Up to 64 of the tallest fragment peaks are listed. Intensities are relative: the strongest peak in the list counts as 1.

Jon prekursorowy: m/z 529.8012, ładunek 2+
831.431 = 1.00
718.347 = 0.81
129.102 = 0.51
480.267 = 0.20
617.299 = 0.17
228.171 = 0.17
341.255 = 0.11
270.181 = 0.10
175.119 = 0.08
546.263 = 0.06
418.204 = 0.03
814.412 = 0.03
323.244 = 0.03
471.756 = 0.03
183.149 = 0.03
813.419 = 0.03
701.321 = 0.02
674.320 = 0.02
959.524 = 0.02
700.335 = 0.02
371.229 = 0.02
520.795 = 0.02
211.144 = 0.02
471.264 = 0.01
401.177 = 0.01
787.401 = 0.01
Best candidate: VKITAQQDR
Estimated confidence: secure
Chemical formula: C44H79N15O15; Precursor error: -0.2 ppm; Protein: Actin (SS50377_15845, V6LIA4); Protein positions: 328-336; Taxon: Spironucleus salmonicida; Precursor neutral mass: 1057.588 Da; Order not fixed by the main ion series: Q7-D8
Peak labels:
175.119  y1
211.144  b2-NH3
228.171  b2
323.244  b3-H2O
341.255  b3
401.177  y3-NH3
418.204  y3
471.264  y8-H2O 2+
471.756  y8-NH3 2+
480.267  y8 2+
520.795  precursor-H2O 2+
546.263  y4
617.299  y5
700.335  y6-H2O
701.321  y6-NH3
718.347  y6
813.419  y7-H2O
814.412  y7-NH3
831.431  y7
959.524  y8

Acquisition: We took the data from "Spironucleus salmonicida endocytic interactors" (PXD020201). Biological source: Spironucleus salmonicida. The sample: extract: native anti-HA co-immunoprecipitation eluate. Proteins were digested with trypsin. Recorded on Orbitrap Fusion Lumos.